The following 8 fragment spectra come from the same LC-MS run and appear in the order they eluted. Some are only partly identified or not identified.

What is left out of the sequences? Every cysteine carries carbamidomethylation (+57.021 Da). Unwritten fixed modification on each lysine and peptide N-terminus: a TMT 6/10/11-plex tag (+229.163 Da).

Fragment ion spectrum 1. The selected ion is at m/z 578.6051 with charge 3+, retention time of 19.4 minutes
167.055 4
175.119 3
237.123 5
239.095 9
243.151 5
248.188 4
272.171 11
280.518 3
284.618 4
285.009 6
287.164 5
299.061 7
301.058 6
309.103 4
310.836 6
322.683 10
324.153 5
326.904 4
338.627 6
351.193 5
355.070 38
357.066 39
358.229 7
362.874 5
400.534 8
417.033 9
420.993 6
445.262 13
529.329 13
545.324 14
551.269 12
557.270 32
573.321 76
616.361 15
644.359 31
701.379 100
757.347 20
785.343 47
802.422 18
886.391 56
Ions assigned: 175.119 [y1], 243.151 [y4++], 272.171 [y2], 301.058 [int. GY[Phospho]], 358.229 [b2], 445.262 [b3], 545.324 [a4], 557.270 [p-CH4SO+++], 573.321 [b4], 616.361 [a5], 644.359 [b5], 701.379 [b6], 785.343 [y6], 886.391 [y7]
Sequences that fit:
1. GASQAGM[Oxidation]TGY[Phospho]GRPR (prob. 85%)
2. GASQAGM[Oxidation]T[Phospho]GYGRPR (prob. 15%)
These differ only in where the modification sits.
Calculated mass: 1732.7919 Da
Species: Homo sapiens
Order not shown by the fragments: G1-A2, G9-Y10, G11-R12

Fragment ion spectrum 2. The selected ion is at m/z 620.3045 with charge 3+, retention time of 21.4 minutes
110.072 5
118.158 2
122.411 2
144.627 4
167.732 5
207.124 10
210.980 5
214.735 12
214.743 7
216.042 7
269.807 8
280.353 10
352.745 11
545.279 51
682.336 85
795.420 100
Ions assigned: 110.072 [Imm-H], 216.042 [Imm-Y(ph)], 545.279 [y4], 682.336 [y5], 795.420 [y6]
Sequences that fit:
1. TQQY[Phospho]PHLHQQNR (prob. 80%)
2. T[Phospho]QQYPHLHQQNR (prob. 5%)
These differ only in where the modification sits.
Species: Homo sapiens

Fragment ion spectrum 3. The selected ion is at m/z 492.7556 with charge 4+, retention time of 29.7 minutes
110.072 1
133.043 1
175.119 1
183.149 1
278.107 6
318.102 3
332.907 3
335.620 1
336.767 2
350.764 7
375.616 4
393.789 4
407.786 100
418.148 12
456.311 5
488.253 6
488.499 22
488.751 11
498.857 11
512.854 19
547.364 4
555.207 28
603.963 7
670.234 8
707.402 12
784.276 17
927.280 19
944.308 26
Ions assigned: 110.072 [Imm-H], 133.043 [Imm-C(cam)], 175.119 [y1], 278.107 [y3++], 335.620 [y4++], 350.764 [b2++], 407.786 [b3++], 418.148 [y2], 456.311 [b4++], 488.253 [p-H2O++++], 488.499 [p-NH3++++], 488.751 [p-NH3++++ 13C], 512.854 [b5++], 555.207 [y3], 670.234 [y4], 707.402 [b8++], 784.276 [y5], 927.280 [y6-NH3], 944.308 [y6]
Sequences that fit:
1. KINPICNDHY[Phospho]R (prob. 99%)
Calculated mass: 1966.9854 Da
Species: Homo sapiens
Order not shown by the fragments: K1-I2

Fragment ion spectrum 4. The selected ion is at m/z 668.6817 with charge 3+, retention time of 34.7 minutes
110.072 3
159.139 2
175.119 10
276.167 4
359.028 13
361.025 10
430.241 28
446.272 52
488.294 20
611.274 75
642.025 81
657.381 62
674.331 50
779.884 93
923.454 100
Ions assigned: 175.119 [y1], 276.167 [y2], 446.272 [y4], 488.294 [y7++], 657.381 [b5], 674.331 [y9++], 779.884 [b10++]
Sequences that fit:
1. GALADY[Phospho]EGKDVATR (prob. 90%)
Calculated mass: 2003.0131 Da
Species: Homo sapiens
Order not shown by the fragments: G1-D5, Y6-E7, G8-D10, V11-A12

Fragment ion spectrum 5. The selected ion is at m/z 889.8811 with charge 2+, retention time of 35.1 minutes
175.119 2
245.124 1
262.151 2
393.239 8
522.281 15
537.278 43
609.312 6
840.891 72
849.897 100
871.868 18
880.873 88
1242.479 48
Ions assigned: 175.119 [y1], 245.124 [y2-NH3], 262.151 [y2], 393.239 [b1], 522.281 [b2], 537.278 [y4], 609.312 [b3], 840.891 [p-H3PO4++], 880.873 [p-H2O++], 1242.479 [b8]
Sequences that fit:
1. YESSSY[Phospho]TDQFSR (prob. 75%)
2. YESS[Phospho]SYTDQFSR (prob. 10%)
3. YESSS[Phospho]YTDQFSR (prob. 10%)
These differ only in where the modification sits.
Species: Homo sapiens

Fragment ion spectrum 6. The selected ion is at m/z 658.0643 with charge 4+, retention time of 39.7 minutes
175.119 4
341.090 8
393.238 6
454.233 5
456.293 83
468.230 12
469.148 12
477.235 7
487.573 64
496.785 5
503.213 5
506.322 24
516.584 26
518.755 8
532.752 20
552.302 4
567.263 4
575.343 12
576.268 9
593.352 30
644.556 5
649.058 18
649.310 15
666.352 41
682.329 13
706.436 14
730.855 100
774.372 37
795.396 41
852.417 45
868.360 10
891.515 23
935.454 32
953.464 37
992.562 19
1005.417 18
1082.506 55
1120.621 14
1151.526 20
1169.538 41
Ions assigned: 175.119 [y1], 341.090 [int. PY[Phospho]], 456.293 [y4], 469.148 [int. PY[Phospho]Q], 487.573 [y12+++], 496.785 [y9++], 506.322 [b2], 516.584 [y13+++], 552.302 [y10-NH3++], 593.352 [y5], 666.352 [b3], 682.329 [y11++], 706.436 [y6], 730.855 [y12++], 774.372 [y13++], 795.396 [b4], 852.417 [b5], 891.515 [y8], 935.454 [b6-H2O], 953.464 [b6], 992.562 [y9], 1082.506 [b7], 1120.621 [y10], 1151.526 [b8-H2O], 1169.538 [b8]
Sequences that fit:
1. YLCEGTESPY[Phospho]QTGQLHPAIR (prob. 99%)
Calculated mass: 2628.2246 Da
Species: Homo sapiens
Order not shown by the fragments: Y1-L2, G13-Q14, P17-I19

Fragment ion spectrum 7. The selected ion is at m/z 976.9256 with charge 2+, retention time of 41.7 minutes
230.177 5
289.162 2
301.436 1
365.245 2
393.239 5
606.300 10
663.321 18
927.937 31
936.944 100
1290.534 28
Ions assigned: 289.162 [y3], 393.239 [b1], 606.300 [y6], 663.321 [y7], 927.937 [p-H3PO4++], 1290.534 [b8]
Sequences that fit:
1. YYEGY[Phospho]YAAGPGYGGR (prob. 30%)
2. YYEGYY[Phospho]AAGPGYGGR (prob. 25%)
3. YY[Phospho]EGYYAAGPGYGGR (prob. 25%)
4. something unlisted (prob. 20%)
These differ only in where the modification sits.
Species: Homo sapiens

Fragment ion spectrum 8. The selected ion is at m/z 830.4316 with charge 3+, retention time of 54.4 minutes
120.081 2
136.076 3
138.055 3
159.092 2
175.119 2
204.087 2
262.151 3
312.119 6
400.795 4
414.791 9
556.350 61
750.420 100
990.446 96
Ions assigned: 136.076 [Imm-Y], 175.119 [y1], 262.151 [y2], 414.791 [b3++], 556.350 [b6++], 750.420 [b9++], 990.446 [y8]
Sequences that fit:
1. LKQPADCLDGLY[Phospho]ALMSR (prob. 90%)
Calculated mass: 2488.2625 Da
Species: Homo sapiens
Order not shown by the fragments: L1-Q3, P4-D6, C7-D9, G10-M15

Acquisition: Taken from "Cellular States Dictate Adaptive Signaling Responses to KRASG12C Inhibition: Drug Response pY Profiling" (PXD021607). The specimen is from Homo sapiens. The sample: material: KRAS G12C lung cancer cell lines; genotype: KRAS G12C; extract: phosphotyrosine peptide enrichment (anti-pY-1000 and IMAC). The proteins were cleaved with trypsin. Spectra from Q Exactive.